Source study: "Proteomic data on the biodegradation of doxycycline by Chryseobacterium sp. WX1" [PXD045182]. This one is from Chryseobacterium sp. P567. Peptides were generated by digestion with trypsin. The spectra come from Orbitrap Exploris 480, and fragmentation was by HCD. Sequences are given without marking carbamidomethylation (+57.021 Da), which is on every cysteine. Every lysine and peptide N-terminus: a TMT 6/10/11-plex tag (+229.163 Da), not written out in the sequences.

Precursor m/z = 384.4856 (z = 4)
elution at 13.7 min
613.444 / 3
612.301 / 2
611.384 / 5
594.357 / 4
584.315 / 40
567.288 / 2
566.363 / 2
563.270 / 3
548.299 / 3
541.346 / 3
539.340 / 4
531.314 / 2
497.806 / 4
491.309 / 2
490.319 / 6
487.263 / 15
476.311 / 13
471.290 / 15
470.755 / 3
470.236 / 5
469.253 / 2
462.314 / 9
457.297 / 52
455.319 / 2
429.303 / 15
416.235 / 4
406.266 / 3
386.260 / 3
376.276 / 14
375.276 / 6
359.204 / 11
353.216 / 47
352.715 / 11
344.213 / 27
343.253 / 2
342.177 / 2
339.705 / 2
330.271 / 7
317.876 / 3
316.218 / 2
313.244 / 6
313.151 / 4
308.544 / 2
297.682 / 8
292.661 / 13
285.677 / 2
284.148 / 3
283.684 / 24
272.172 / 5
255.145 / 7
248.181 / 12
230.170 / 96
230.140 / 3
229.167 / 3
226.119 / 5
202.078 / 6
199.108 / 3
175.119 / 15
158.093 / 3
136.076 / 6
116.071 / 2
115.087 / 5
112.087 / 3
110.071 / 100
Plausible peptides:
- NLHKPQSPR - confident
Mods: only the fixed ones | Mass error: -0.8 ppm | Matched intensity: 68% | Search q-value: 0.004 | Neutral mass: 1533.913 Da | Peptide ends: one end was not made by the enzyme
Fragment annotation:
613.444 / 3 none
612.301 / 2 none
611.384 / 5 none
594.357 / 4 b3+
584.315 / 40 y5+
567.288 / 2 y5-NH3+
566.363 / 2 a3+
563.270 / 3 none
548.299 / 3 none
541.346 / 3 none
539.340 / 4 none
531.314 / 2 none
497.806 / 4 none
491.309 / 2 none
490.319 / 6 none
487.263 / 15 y4+
476.311 / 13 b4++
471.290 / 15 y6++
470.755 / 3 none
470.236 / 5 y4-NH3+
469.253 / 2 y4-H2O+
462.314 / 9 none
457.297 / 52 b2+
455.319 / 2 int. KP
429.303 / 15 a2+
416.235 / 4 none
406.266 / 3 none
386.260 / 3 none
376.276 / 14 none
375.276 / 6 none
359.204 / 11 y3+
353.216 / 47 none
352.715 / 11 none
344.213 / 27 b1+
343.253 / 2 none
342.177 / 2 y3-NH3+
339.705 / 2 none
330.271 / 7 none
317.876 / 3 b4+++
316.218 / 2 a1+
313.244 / 6 none
313.151 / 4 int. PQS
308.544 / 2 none
297.682 / 8 b3++
292.661 / 13 y5++
285.677 / 2 none
284.148 / 3 y5-NH3++
283.684 / 24 none
272.172 / 5 y2+
255.145 / 7 y2-NH3+
248.181 / 12 none
230.170 / 96 tag ion
230.140 / 3 none
229.167 / 3 none
226.119 / 5 int. PQ
202.078 / 6 none
199.108 / 3 none
175.119 / 15 y1+
158.093 / 3 y1-NH3+
136.076 / 6 none
116.071 / 2 none
115.087 / 5 none
112.087 / 3 immonium R-NH3
110.071 / 100 immonium H